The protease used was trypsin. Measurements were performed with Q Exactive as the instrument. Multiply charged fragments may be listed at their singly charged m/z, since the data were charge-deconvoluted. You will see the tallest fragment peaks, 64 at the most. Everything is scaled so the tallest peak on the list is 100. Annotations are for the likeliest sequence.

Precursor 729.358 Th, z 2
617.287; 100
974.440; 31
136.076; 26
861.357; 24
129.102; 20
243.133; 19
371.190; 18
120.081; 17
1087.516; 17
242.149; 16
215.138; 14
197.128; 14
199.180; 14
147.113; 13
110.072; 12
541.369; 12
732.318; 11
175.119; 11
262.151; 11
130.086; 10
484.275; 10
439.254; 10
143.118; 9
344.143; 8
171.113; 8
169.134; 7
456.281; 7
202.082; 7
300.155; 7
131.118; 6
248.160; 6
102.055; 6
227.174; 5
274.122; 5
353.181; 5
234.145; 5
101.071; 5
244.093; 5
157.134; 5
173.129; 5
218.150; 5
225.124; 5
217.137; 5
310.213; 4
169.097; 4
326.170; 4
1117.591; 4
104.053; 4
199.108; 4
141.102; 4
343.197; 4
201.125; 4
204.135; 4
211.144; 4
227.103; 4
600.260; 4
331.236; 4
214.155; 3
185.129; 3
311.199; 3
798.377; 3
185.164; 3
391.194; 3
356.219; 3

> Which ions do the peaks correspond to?
101.071 a2, 102.055 immonium E, 143.118 internal GI-28, 171.113 internal GI, 175.119 y1, 199.108 internal PE-28, 199.180 internal LL-28, 214.155 a3, 215.138 internal IE-28, 225.124 internal IE-18, 227.103 internal PE, 227.174 internal LL, 242.149 b3, 243.133 internal IE, 262.151 y2, 300.155 internal GIE, 343.197 a4, 353.181 b4-18, 356.219 internal IEL, 371.190 b4, 391.194 y3, 456.281 a5, 484.275 b5, 600.260 y5-17, 617.287 y5, 732.318 y6, 861.357 y7, 974.440 y8, 1087.516 y9

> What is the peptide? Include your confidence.
AGIELLEDPEESR (confidence 0.99)

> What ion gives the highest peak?
mz=617.287; ion=y5; description=the last 5 residues (PEESR), charge 1+

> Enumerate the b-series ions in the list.
b3, b4 and b5.

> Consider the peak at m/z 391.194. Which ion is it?
Ion y3 is the peak at m/z 391.194: the last 3 residues (ESR), charge 1+.

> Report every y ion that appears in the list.
y1, y2, y3, y5, y6, y7, y8 and y9.